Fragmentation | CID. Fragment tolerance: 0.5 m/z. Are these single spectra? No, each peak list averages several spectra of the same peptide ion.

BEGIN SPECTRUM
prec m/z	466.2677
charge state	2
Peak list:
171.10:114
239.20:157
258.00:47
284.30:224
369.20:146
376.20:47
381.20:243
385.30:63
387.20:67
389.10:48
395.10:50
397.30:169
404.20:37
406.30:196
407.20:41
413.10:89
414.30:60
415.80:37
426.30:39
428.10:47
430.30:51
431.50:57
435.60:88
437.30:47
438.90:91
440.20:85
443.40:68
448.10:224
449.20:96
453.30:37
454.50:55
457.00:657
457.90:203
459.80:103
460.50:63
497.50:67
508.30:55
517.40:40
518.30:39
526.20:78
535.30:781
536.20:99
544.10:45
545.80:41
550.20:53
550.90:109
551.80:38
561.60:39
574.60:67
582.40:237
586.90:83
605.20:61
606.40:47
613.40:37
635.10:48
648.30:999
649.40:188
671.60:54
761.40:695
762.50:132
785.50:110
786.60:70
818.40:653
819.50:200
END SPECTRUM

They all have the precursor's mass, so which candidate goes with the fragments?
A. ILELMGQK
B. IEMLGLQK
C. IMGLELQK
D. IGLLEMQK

Final answer: D, IGLLEMQK.

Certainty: near certain
Peak annotations: [(406.30, "y3"), (535.30, "y4"), (648.30, "y5"), (761.40, "y6"), (381.20, "y6^2"), (818.40, "y7"), (171.10, "b2"), (284.30, "b3"), (397.30, "b4"), (526.20, "b5"), (785.50, "b7"), (517.40, "y4-18"), (508.30, "b5-18"), (457.00, "precursor-18^2"), (407.20, "y3 iso1"), (536.20, "y4 iso1"), (649.40, "y5 iso1"), (762.50, "y6 iso1"), (786.60, "b7 iso1"), (819.50, "y7 iso1")]